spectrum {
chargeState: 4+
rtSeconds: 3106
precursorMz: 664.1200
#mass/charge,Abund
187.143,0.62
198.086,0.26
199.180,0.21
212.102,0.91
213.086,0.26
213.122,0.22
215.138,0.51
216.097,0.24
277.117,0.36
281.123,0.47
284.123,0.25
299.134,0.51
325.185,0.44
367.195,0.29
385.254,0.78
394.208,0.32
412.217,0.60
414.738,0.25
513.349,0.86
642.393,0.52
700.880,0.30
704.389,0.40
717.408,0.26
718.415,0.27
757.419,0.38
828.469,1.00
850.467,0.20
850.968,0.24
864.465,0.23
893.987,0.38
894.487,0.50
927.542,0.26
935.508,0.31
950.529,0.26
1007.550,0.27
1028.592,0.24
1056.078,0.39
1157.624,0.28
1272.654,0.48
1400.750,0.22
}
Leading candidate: (cam)-GTTLIPNLSSVLKDETVWEKPLR
Confidence: 50%
Other candidates: anything else 50%
Observed mass: 2652.451 Da
Identified fragments: 187.143 internal TL-CO; 198.086 b2-H2O; 212.102 internal PN; 215.138 internal TL; 216.097 b2; 299.134 b3-H2O; 325.185 internal IPN; 385.254 y3; 412.217 b4-H2O; 414.738 y6(2+); 513.349 y4; 642.393 y5; 700.880 y11(2+); 704.389 y18(3+); 757.419 y12(2+); 828.469 y6; 850.467 y14(2+); 850.968 y14(2+) isotope; 893.987 y15(2+); 894.487 y15(2+) isotope; 927.542 y7; 950.529 y16(2+); 1007.550 y17(2+); 1028.592 y8; 1056.078 y18(2+); 1157.624 y9; 1272.654 y10; 1400.750 y11

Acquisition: Sample details: genotype: wild type. Proteins were proteolysed with trypsin. Tandem mass spectra were obtained by HCD.